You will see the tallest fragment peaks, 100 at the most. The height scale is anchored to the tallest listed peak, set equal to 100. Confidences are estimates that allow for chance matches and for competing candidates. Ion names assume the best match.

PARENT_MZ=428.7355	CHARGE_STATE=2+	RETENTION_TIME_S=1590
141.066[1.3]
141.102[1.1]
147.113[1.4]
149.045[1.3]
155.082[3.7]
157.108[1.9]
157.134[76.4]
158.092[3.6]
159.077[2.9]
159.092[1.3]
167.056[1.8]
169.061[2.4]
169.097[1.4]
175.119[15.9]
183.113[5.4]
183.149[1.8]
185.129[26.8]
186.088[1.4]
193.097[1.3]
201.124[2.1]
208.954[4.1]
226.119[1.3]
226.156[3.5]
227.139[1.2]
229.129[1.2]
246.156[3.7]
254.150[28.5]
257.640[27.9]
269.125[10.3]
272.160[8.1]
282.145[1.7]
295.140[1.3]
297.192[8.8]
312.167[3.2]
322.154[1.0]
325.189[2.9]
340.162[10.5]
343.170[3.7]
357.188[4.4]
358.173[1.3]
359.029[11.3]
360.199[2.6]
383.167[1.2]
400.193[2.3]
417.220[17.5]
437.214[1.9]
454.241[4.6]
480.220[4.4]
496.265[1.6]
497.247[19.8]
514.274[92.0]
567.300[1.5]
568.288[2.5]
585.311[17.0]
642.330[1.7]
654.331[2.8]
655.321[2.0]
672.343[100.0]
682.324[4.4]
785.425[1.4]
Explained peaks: 175.12 [y(1)] | 246.16 [y(2)] | 360.20 [y(3)] | 417.22 [y(4)] | 514.27 [y(5)] | 257.64 [y(5) 2+] | 585.31 [y(6)] | 672.34 [y(7)] | 785.43 [y(8)] | 185.13 [b(2)] | 272.16 [b(3)] | 157.11 [y(1)-H2O] | 158.09 [y(1)-NH3] | 229.13 [y(2)-NH3] | 343.17 [y(3)-NH3] | 400.19 [y(4)-NH3] | 497.25 [y(5)-NH3] | 568.29 [y(6)-NH3] | 654.33 [y(7)-H2O] | 655.32 [y(7)-NH3] | 254.15 [b(3)-H2O] | 325.19 [b(4)-H2O] | 157.13 [a(2)] | 141.07 [internal SA-H2O] | 141.10 [internal AP-CO] | 155.08 [internal PG] | 159.08 [internal SA] | 169.10 [internal AP] | 183.11 [internal LS-H2O] | 186.09 [internal NA] | 201.12 [internal LS] | 226.12 [internal APG] | 269.13 [internal PGN] | 340.16 [internal APGN]
Call: ALSAPGNAR, probability 99%
Elemental formula: C35H61N13O12
Precursor error: +0.2 ppm
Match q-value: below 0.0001
Observed mass: 855.456 Da
Order not fixed by the main ion series: none

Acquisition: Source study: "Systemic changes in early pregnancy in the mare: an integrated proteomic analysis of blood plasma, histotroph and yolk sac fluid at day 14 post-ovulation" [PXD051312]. Taxon: Equus caballus. The digest was prepared with trypsin. The fragments were produced by HCD.